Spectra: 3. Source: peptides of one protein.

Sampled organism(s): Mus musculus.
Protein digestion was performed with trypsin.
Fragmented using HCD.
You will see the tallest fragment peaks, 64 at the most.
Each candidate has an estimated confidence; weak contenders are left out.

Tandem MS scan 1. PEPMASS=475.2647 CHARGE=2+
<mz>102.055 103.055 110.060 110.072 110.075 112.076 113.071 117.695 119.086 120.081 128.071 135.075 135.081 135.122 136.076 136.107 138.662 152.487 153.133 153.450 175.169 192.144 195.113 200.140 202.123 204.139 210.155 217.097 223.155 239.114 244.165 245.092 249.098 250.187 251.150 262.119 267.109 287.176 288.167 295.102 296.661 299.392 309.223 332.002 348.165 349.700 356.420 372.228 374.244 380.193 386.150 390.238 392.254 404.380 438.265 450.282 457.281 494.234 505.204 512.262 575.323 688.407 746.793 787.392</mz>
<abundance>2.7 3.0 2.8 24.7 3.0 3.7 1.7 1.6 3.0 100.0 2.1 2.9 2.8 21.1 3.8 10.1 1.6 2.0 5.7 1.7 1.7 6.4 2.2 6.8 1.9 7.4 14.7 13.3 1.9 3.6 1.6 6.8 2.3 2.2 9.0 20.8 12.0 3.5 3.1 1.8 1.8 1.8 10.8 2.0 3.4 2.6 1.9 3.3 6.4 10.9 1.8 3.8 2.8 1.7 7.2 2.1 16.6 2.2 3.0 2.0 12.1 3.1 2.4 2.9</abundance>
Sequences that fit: {"FNLHEVGK[Label:13C(6)]": "99%"}
Annotation: imm E (102.06); imm H (110.07); imm F (120.08); y1-H2O (135.12); y1-NH3 (136.11); y1 (153.13); y2-H2O (192.14); y2 (210.16); internal LH-CO (223.16); internal HE-CO (239.11); b2-NH3 (245.09); internal HE-H2O (249.10); internal LH (251.15); b2 (262.12); internal HE (267.11); y5^2+ (288.17); y3 (309.22); internal LHE (380.19); y4 (438.27); internal NLHE (494.23); b4 (512.26); y5 (575.32); y6 (688.41)

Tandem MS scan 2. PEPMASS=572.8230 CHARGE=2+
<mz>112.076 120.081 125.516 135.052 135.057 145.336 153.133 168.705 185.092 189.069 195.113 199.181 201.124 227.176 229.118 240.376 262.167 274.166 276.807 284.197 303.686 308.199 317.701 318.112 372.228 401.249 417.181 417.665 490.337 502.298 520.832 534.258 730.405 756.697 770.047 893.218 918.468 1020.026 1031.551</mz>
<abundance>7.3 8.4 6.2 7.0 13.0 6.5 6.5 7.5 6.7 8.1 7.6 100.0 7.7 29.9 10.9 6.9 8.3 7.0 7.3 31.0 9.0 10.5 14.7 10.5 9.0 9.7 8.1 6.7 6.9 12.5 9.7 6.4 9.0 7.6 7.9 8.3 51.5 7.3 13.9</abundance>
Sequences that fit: {"ILGMEVTTFK[Label:13C(6)]": "99%"}
Annotation: imm F (120.08); y1 (153.13); internal GM (189.07); a2 (199.18); internal VT (201.12); b2 (227.18); internal EV (229.12); b3 (284.20); internal GME (318.11); y3 (401.25); internal GMEV (417.18); y4 (502.30); y6 (730.41); y8 (918.47); y9 (1031.55)

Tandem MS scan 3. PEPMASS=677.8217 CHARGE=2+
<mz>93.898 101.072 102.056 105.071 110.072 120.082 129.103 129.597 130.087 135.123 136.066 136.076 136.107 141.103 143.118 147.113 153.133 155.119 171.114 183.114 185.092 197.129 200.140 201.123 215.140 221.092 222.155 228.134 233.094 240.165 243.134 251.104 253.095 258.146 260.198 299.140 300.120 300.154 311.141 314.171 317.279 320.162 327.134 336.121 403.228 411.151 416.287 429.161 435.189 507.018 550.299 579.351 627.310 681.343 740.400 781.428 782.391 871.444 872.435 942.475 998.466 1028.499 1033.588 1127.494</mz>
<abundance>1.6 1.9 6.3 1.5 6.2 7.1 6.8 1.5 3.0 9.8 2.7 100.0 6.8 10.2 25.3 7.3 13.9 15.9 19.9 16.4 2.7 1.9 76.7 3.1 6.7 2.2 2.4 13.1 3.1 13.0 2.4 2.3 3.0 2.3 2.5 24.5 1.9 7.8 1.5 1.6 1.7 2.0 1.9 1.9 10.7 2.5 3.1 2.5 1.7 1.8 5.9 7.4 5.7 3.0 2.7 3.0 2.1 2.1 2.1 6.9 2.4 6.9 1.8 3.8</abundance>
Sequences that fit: {"NIEDTTMFYSK[Label:13C(6)]": "99%"}
Annotation: imm E (102.06); imm F (120.08); y1-H2O (135.12); imm Y (136.08); y1-NH3 (136.11); y1 (153.13); a2 (200.14); internal IE-CO (215.14); y2-H2O (222.16); b2 (228.13); internal TM (233.09); y2 (240.17); internal IE (243.13); internal YS (251.10); internal FY (311.14); y3 (403.23); y4 (550.30); y5 (681.34); y6 (782.39); y8 (998.47); y9 (1127.49)

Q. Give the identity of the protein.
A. Glyoxalase domain-containing protein 5 (Glod5, Q9D8I3).

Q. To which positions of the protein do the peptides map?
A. NIEDTTMFYSK (35-45), ILGMEVTTFK (46-55), FNLHEVGK (68-75).

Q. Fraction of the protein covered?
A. The protein has 148 residues and they cover 29 of them (20%).